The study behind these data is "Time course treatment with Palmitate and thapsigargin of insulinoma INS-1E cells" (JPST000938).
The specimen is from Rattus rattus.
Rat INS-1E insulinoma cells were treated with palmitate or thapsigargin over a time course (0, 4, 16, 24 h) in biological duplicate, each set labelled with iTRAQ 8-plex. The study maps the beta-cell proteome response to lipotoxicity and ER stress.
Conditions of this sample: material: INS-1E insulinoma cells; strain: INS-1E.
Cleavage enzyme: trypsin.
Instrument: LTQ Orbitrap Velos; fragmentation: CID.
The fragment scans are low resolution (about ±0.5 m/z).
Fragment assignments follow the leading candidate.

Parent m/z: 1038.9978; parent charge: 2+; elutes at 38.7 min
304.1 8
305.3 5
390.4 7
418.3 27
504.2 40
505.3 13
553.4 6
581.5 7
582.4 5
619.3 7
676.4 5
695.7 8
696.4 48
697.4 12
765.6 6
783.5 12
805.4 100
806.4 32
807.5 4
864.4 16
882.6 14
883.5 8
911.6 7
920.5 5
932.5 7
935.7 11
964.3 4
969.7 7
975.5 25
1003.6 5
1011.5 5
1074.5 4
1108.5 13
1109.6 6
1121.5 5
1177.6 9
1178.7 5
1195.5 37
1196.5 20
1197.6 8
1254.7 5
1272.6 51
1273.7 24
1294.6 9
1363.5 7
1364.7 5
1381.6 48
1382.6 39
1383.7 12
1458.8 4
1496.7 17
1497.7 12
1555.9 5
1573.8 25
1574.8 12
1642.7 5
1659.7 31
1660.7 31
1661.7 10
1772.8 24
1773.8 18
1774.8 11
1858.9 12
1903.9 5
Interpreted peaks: 304.1 = y2, 390.4 = a1, 418.3 = b1, 504.2 = y4, 505.3 = y4 isotope, 553.4 = a2, 581.5 = b2, 619.3 = y5, 696.4 = b3, 697.4 = b3 isotope, 765.6 = b4-18, 783.5 = b4, 805.4 = y7, 806.4 = y7 isotope, 864.4 = b5-18, 882.6 = b5, 883.5 = b5 isotope, 920.5 = y8, 969.7 = b6, 1003.6 = y9-18, 1108.5 = y10, 1109.6 = y10 isotope, 1177.6 = y11-18, 1178.7 = y11-18 isotope, 1195.5 = y11, 1196.5 = y11 isotope, 1254.7 = b9-18, 1272.6 = b9, 1273.7 = b9 isotope, 1294.6 = y12, 1363.5 = y13-18, 1381.6 = y13, 1382.6 = y13 isotope, 1458.8 = b11, 1496.7 = y14, 1497.7 = y14 isotope, 1555.9 = b12-18, 1573.8 = b12, 1574.8 = b12 isotope, 1659.7 = y15, 1660.7 = y15 isotope
Assignment: (+304.21)-LYDSVSSTDGEDSLER
Estimated confidence: 0.99
Modifications: an iTRAQ 8-plex tag on the N-terminus; Molecular formula: C79[13C]7H137N22[15N]O36; Monoisotopic mass: 2075.9802 Da; Precursor mass error: +0.4 ppm; Matched intensity: 79%; Bonds covered: 11 of 15; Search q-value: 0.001; Protein match: Neurabin-1 (Ppp1r9a, O35867); Residues: 904-919; Measured neutral mass: 2075.981 Da; Order not fixed by the main ion series: S7-T8, G10-E11, S13-L14, E15-R16